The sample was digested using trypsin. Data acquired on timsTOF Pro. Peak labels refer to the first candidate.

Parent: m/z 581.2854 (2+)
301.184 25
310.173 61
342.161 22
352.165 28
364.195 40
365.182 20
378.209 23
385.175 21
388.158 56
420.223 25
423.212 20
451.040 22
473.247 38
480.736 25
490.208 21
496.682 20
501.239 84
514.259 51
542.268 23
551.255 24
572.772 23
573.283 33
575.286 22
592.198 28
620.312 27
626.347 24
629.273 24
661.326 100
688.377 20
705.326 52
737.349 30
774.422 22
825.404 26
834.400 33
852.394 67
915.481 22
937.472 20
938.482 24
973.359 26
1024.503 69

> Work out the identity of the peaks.
310.173	y2 +YK
514.259	y4 +GF
661.326	y5 +F
937.472	y7 +YI
1024.503	y8 +S
388.158	b3 +HSY
501.239	b4 +I
705.326	b6 +FG
852.394	b7 +F
473.247	a4
572.772	parent-NH3 2+
938.482	y7 13C

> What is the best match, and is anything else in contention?
HSYIFGFYK
How sure: 0.99

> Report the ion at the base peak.
That peak, m/z 661.326, is y5: the last 5 residues (FGFYK), charge 1+.

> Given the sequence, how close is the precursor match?
Calc. m/z 581.2900, error -7.9 ppm.